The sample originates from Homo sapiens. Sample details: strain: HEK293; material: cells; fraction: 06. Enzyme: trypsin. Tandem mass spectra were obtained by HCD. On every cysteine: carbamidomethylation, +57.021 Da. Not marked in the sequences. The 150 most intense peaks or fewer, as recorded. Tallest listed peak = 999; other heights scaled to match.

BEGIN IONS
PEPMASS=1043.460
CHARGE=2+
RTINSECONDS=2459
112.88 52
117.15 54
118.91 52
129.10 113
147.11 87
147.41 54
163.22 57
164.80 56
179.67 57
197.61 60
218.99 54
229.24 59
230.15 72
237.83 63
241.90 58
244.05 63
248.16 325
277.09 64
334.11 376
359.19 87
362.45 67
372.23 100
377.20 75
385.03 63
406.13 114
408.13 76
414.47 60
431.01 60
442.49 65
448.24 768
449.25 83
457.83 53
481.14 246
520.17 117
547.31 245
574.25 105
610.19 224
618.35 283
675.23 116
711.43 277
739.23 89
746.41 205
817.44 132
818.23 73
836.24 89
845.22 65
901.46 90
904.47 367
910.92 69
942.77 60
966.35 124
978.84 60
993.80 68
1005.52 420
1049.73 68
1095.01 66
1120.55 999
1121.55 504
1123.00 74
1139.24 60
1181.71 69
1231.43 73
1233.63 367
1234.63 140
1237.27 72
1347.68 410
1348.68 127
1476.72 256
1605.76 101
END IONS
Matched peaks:
147.11,y1
248.16,y2
377.20,y3
448.24,y4
547.31,y5
618.35,y6
746.41,y7
817.44,y8
904.47,y9
1005.52,y10
1120.55,y11
1233.63,y12
1347.68,y13
1476.72,y14
1605.76,y15
334.11,b3
481.14,b4
610.19,b5
739.23,b6
966.35,b8
129.10,y1-H2O
230.15,y2-H2O
359.19,y3-H2O
675.23,b6-CH4SO
836.24,b7-NH3
277.09,int(M[Oxidation]E)
406.13,int(M[Oxidation]EE)
408.13,int(MM[Oxidation]E)
520.17,int(M[Oxidation]EEN)
449.25,y4+i
1121.55,y11+i
1234.63,y12+i
1348.68,y13+i
Candidate peptides:
1. SDMM[Oxidation]EENIDTSAQAVAETK | secure
Mods: oxidation on M4 | Calculated monoisotopic mass: 2084.8878 Da | Bond coverage: 16 of 18 | Species: Homo sapiens | Neutral mass: 2084.905 Da | Order not shown by the fragments: S1-M3